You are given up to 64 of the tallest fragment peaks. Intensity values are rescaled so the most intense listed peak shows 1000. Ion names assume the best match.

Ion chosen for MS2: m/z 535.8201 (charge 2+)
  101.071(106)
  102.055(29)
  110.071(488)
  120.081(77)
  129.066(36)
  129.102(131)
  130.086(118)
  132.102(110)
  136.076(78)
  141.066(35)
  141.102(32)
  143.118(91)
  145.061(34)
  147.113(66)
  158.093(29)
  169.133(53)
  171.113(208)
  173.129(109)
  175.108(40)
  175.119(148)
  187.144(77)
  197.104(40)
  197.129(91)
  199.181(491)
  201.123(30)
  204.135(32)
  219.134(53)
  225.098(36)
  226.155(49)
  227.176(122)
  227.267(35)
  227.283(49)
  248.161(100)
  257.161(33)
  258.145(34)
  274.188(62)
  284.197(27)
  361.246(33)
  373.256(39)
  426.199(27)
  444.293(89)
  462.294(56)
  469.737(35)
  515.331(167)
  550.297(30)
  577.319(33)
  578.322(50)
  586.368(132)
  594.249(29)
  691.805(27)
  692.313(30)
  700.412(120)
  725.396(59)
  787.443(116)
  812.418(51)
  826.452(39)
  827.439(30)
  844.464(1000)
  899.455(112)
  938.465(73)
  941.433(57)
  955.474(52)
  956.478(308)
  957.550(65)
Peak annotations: 175.119 is y1 | 274.188 is y2 | 373.256 is y3 | 444.293 is y4 | 515.331 is y5 | 586.368 is y6 | 700.412 is y7 | 787.443 is y8 | 844.464 is y9 | 957.550 is y10 | 227.176 is b2 | 284.197 is b3 | 158.093 is y1-NH3 | 257.161 is y2-NH3 | 826.452 is y9-H2O | 827.439 is y9-NH3 | 199.181 is a2 | 143.118 is internal-LG-CO | 145.061 is internal-GS | 171.113 is internal-LG | 258.145 is internal-LGS
Candidates, best first:
#1 LLGSNAAAVVR | 99%
Modifications: none; Elemental formula: C46H83N15O14; Precursor error: +1.2 ppm; Explained intensity: 49%; Backbone bonds with an ion: 10 of 10; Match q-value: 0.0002; Measured neutral mass: 1069.626 Da; Residues whose order the peaks leave open: none

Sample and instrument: The digest was prepared with trypsin. Fragmentation | HCD.